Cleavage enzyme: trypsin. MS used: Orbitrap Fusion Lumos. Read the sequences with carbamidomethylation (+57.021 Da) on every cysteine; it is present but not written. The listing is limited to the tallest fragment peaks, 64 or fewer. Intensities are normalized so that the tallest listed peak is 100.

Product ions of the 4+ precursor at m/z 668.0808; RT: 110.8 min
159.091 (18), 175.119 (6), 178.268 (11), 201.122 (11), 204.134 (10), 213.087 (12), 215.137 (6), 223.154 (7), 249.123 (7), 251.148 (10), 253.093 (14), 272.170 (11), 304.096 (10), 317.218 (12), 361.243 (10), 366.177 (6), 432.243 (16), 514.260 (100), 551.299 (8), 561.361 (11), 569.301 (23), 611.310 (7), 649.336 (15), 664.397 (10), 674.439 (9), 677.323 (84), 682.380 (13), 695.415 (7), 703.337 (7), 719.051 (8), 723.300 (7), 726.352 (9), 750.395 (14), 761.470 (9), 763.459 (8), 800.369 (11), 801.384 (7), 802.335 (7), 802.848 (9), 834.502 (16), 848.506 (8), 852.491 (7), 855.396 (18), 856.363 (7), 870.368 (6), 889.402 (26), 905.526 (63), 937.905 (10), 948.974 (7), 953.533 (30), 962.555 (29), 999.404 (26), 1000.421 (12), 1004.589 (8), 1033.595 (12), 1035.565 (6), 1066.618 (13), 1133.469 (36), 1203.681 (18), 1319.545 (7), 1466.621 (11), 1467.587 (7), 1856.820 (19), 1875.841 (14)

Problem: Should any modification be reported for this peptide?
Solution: Nope.

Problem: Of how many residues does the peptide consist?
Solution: The peptide is 22 residues long.

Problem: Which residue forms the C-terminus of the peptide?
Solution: Lysine, written K.

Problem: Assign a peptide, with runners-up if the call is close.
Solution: IREDYPDEDWFHLTGLIHDLGK
Chance of being right: 99%

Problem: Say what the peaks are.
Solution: 159.091 (W immonium), 204.134 (y2), 213.087 (PD internal), 215.137 (LT internal), 223.154 (HL-CO internal), 249.123 (b4-NH3++), 251.148 (HL internal), 253.093 (HD internal), 317.218 (y3), 366.177 (IHD internal), 432.243 (y4), 514.260 (b4), 569.301 (y5), 677.323 (b5), 682.380 (y6), 802.335 (b12++), 852.491 (y8), 889.402 (b7), 937.905 (b15++), 953.533 (y9), 1000.421 (b8-H2O), 1066.618 (y10), 1133.469 (b9), 1203.681 (y11), 1319.545 (b10), 1466.621 (b11), 1856.820 (b15-H2O)

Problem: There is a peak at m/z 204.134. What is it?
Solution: Identity of m/z 204.134: y2 - the last 2 residues (GK), charge 1+.

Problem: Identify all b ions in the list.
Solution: b4, b5, b7, b9, b10, b11, b12 and b15.